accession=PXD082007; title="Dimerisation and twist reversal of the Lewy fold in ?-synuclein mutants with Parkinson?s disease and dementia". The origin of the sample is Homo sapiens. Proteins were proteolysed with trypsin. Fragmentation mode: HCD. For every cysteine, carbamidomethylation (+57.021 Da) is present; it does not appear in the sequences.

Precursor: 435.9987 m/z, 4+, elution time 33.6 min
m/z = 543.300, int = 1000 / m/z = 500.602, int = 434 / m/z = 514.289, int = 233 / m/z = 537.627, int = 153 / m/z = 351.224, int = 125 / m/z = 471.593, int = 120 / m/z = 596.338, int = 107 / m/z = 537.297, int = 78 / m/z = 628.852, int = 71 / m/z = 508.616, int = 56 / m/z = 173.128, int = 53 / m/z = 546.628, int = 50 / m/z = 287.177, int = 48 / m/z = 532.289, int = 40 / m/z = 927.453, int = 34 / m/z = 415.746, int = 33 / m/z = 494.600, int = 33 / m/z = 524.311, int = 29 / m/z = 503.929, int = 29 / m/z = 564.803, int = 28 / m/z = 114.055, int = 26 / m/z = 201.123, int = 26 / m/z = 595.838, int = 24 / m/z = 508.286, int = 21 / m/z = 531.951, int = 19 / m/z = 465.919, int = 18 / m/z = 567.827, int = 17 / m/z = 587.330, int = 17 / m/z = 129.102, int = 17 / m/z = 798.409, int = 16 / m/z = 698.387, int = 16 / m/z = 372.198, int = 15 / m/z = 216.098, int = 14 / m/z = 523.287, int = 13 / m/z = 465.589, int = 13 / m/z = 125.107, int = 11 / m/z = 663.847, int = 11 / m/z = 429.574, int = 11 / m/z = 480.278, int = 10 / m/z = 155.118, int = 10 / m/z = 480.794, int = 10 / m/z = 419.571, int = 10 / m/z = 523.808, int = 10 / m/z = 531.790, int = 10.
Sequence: LSQRPTVEELRERK (prob. 90%)
Modifications: none
Elemental formula: C73H129N25O24
Mass error: +0.8 ppm
Intensity explained: 53%
Bond coverage: 6 of 13
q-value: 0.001
Organism: Homo sapiens
Observed mass: 1739.966 Da
Order not fixed by the main ion series: Q3-R4, P5-E8, L10-R13
Annotation: 129.102 y1-H2O, 173.128 a2, 201.123 b2, 216.098 int(SQ), 351.224 y5++, 372.198 int(SQR), 415.746 y6++, 419.571 y10+++, 514.289 y12+++, 532.289 b13+++, 543.300 y13+++, 628.852 y10++, 698.387 y11-NH3++